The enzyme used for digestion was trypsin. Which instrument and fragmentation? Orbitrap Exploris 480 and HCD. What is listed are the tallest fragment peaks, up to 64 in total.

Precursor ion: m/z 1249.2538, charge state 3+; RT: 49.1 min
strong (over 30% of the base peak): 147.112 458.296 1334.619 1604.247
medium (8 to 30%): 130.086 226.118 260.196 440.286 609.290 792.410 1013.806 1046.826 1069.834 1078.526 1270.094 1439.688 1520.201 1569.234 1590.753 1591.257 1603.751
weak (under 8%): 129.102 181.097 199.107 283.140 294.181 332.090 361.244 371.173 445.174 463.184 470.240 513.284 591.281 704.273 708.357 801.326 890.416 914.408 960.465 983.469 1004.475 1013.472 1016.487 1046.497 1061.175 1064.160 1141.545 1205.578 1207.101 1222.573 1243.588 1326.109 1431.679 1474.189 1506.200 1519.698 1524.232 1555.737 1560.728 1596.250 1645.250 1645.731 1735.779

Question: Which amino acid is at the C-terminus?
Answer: Lysine, i.e. K.

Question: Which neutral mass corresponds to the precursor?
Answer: The expression (m/z − 1.00728) × 3 evaluates to 3744.740 Da.

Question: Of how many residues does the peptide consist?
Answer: It has 31 residues.

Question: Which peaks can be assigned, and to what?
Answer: 129.10 -> y(1)-H2O, 130.09 -> y(1)-NH3, 147.11 -> y(1), 181.10 -> internal PT-H2O, 199.11 -> internal PT, 226.12 -> b(2), 260.20 -> y(2), 283.14 -> b(3), 361.24 -> y(3), 371.17 -> internal PLC[+57.0215], 440.29 -> y(4)-H2O, 458.30 -> y(4), 463.18 -> internal C[+47.9847]PTL, 470.24 -> internal PLC[+57.0215]V, 591.28 -> y(5)-H2O, 609.29 -> y(5), 708.36 -> y(6), 792.41 -> b(7), 1078.53 -> y(9), 1141.55 -> b(19)(2+), 1205.58 -> b(20)(2+), 1243.59 -> precursor-NH3(3+), 1270.09 -> b(21)(2+), 1326.11 -> b(22)-NH3(2+), 1334.62 -> b(22)(2+), 1439.69 -> b(24)(2+), 1519.70 -> b(25)(2+), 1520.20 -> b(25)(2+) iso1, 1555.74 -> y(25)(2+), 1560.73 -> b(26)-NH3(2+), 1569.23 -> b(26)(2+)

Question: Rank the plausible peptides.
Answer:
  PQGPQQRPPLLQQC[+57.0215]C[+57.0215]NELHQEEPLC[+57.0215]VC[+47.9847]PTLK (prob. 90%)